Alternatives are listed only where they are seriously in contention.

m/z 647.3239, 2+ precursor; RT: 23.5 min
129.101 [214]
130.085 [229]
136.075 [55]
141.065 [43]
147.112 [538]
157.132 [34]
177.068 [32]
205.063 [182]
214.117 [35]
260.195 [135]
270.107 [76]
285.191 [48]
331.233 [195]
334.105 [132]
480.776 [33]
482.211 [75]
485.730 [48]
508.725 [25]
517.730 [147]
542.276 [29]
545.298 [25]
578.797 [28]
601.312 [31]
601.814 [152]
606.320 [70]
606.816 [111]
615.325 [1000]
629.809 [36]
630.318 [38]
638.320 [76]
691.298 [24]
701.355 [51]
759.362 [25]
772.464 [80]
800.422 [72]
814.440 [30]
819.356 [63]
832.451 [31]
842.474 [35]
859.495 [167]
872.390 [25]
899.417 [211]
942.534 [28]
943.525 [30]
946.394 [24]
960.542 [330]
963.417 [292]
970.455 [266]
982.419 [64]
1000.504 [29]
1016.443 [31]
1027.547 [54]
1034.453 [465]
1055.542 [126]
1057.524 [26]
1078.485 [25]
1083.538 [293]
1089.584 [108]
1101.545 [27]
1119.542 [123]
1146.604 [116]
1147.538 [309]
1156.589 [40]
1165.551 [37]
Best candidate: M(ox)GETSGRLDAIK [secure, 99%]
Formula: C52H92N16O20S
Intensity explained: 80%
Bond coverage: 8 of 11
Protein's organism: Flavobacterium johnsoniae
Precursor neutral mass: 1292.633 Da
Assignments:
147.112 → y1
260.195 → y2
331.233 → y3
772.464 → y7
859.495 → y8
960.542 → y9
480.776 → y9++
1089.584 → y10
545.298 → y10++
1146.604 → y11
205.063 → b2
334.105 → b3
963.417 → b9
482.211 → b9++
1034.453 → b10
517.730 → b10++
1147.538 → b11
129.101 → y1-H2O
130.085 → y1-NH3
842.474 → y8-NH3
942.534 → y9-H2O
141.065 → b2-CH4SO
270.107 → b3-CH4SO
899.417 → b9-CH4SO
946.394 → b9-NH3
970.455 → b10-CH4SO
1016.443 → b10-H2O
508.725 → b10-H2O++
1083.538 → b11-CH4SO
177.068 → a2
1119.542 → a11
615.325 → prec-CH4SO++
638.320 → prec-H2O++

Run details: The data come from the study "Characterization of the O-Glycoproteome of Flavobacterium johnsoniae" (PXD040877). Sample source (organism): Flavobacterium johnsoniae UW101. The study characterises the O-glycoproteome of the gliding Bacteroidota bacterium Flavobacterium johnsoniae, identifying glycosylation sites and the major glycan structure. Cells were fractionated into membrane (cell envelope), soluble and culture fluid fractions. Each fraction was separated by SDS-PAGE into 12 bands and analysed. Conditions of this sample: strain: UW101; extract: SDS-PAGE gel bands, trypsin digest. Enzyme used for proteolysis: trypsin. Mass spectrometer used: Orbitrap Fusion Lumos.